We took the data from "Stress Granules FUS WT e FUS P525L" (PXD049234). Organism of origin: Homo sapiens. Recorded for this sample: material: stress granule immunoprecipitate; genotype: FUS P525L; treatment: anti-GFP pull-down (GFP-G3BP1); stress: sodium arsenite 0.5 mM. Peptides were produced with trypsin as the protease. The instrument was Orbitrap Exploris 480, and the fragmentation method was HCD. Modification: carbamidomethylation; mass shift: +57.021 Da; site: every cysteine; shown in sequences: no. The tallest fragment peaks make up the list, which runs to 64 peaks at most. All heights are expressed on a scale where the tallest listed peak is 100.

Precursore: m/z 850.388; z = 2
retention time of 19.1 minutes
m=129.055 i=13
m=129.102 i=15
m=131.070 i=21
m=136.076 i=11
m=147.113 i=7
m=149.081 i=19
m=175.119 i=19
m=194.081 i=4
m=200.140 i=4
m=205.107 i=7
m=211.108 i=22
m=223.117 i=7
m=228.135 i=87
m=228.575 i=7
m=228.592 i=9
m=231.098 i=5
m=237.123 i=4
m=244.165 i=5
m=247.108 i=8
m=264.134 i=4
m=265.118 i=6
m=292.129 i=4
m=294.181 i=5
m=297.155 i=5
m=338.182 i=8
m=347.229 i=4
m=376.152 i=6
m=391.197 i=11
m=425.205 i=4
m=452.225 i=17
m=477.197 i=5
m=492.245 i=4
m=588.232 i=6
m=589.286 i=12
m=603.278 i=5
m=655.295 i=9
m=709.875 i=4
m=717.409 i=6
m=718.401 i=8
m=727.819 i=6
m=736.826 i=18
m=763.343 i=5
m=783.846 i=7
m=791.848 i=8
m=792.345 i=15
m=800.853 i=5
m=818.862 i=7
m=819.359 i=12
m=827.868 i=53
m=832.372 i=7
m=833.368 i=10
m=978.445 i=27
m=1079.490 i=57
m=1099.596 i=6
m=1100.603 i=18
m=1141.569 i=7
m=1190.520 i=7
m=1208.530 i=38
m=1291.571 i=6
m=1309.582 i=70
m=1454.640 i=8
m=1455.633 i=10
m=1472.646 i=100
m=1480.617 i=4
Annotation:
- 175.12: y1
- 338.18: y2
- 452.23: y3
- 589.29: y4
- 425.21: y6 2+
- 978.45: y7
- 1079.49: y8
- 1208.53: y9
- 1309.58: y10
- 655.30: y10 2+
- 1472.65: y11
- 736.83: y11 2+
- 800.85: y12 2+
- 228.14: b2
- 391.20: b3
- 492.25: b4
- 832.37: y6-NH3
- 1190.52: y9-H2O
- 1291.57: y10-H2O
- 1454.64: y11-H2O
- 727.82: y11-H2O 2+
- 791.85: y12-H2O 2+
- 792.35: y12-NH3 2+
- 211.11: b2-NH3
- 603.28: b5-H2O
- 833.37: b7-H2O
- 200.14: a2
- 231.10: internal TE
- 237.12: internal YT-CO
- 247.11: internal YT-H2O
- 264.13: internal QY-CO
- 265.12: internal YT
- 292.13: internal QY
- 136.08: imm. Y
- 1455.63: y11-H2O 13C
Call: VQYTETEPYHNYR
Certainty: very strong
PTMs: none
Calculated mass: 1698.7638 Da
Backbone bonds with an ion: 11 of 12
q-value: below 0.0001
From protein: Zinc finger CCCH domain-containing protein 18 (ZC3H18, Q86VM9)
Species: Homo sapiens